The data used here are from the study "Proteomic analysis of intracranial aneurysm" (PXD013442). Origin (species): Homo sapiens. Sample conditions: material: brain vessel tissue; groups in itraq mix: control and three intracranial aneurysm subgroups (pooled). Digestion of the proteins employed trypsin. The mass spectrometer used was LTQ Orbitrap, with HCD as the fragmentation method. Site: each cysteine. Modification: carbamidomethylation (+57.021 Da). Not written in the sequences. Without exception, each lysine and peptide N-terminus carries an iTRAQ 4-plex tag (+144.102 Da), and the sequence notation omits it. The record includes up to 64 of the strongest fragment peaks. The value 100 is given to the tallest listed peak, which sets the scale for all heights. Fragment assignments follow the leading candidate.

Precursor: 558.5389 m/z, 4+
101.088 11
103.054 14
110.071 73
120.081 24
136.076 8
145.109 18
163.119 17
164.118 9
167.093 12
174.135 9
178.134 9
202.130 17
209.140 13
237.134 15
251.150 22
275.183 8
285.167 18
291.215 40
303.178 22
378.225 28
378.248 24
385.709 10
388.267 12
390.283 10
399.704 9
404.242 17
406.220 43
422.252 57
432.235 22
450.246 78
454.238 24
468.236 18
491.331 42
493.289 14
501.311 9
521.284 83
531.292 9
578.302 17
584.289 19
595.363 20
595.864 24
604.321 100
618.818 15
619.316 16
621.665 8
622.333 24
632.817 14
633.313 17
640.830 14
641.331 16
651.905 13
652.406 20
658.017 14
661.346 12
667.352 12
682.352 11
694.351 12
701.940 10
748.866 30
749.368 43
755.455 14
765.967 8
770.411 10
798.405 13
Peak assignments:
- 755.455: y5
- 378.225: y5^2
- 584.289: y8^2
- 640.830: y9^2
- 748.866: y11^2
- 202.130: b1
- 303.178: b2
- 450.246: b3
- 521.284: b4
- 622.333: b5
- 285.167: b2-H2O
- 432.235: b3-H2O
- 604.321: b5-H2O
- 174.135: a1
- 275.183: a2
- 422.252: a3
- 493.289: a4
- 209.140: internal HV-CO
- 237.134: internal HV
- 251.150: internal LH
- 501.311: internal DKL
- 661.346: internal CDKL
- 110.071: imm(H)
- 120.081: imm(F)
- 145.109: whole tag
- 641.331: y9^2 isotope
- 749.368: y11^2 isotope
ID: GTFATLSELHCDKLHVD (confidence 99%)
Chemical formula: C92[13C]6H155N25[15N]2O30S
Calculated mass: 2230.1296 Da
Mass error: -1.4 ppm
Matched intensity: 58%
Bond coverage: 9 of 16
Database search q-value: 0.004
Species: Homo sapiens
Neutral mass: 2230.126 Da
Cleavage: one end was not made by the enzyme
Order taken from the database: S7-E8, H10-D12, K13-D17